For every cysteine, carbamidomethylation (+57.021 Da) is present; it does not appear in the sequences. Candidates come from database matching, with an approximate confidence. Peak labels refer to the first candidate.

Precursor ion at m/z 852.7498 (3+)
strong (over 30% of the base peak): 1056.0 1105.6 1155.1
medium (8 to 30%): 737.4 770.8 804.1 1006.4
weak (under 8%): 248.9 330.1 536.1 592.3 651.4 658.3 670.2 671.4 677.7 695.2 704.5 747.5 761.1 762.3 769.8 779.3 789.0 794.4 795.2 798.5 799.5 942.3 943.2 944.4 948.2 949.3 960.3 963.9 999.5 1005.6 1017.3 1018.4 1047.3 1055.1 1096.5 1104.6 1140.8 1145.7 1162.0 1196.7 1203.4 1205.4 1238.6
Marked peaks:
y2: 248.9
b7: 779.3
b8: 942.3
b13(2+): 770.8
b18(2+): 1006.4
b19(2+): 1056.0
b20(3+): 737.4
b22(2+): 1205.4
b22(3+): 804.1
b8 13C: 943.2
Suggested sequence: AQDHAQQYKLGIWGPSDDVVVTE (0.99)
Chemical formula: C113H170N30O38
Mass error: -0.6 ppm
Matched intensity: 31%
Backbone bonds with an ion: 8 of 22
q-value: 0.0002
Organism: Schizosaccharomyces pombe
Precursor neutral mass: 2555.228 Da
Order not fixed by the main ion series: A1-Q7, K9-W13, G14-D18

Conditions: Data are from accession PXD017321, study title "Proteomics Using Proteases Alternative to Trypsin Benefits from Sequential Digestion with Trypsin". The sample was sourced from Schizosaccharomyces pombe OY26. Recorded for this sample: strain: oy26; material: whole cell lysate; extract: in-gel digest with GluC. The protease here was Glu-C. Mass spectrometer LTQ Orbitrap Elite, fragmentation CID. Fragment m/z values are accurate only to about 0.5.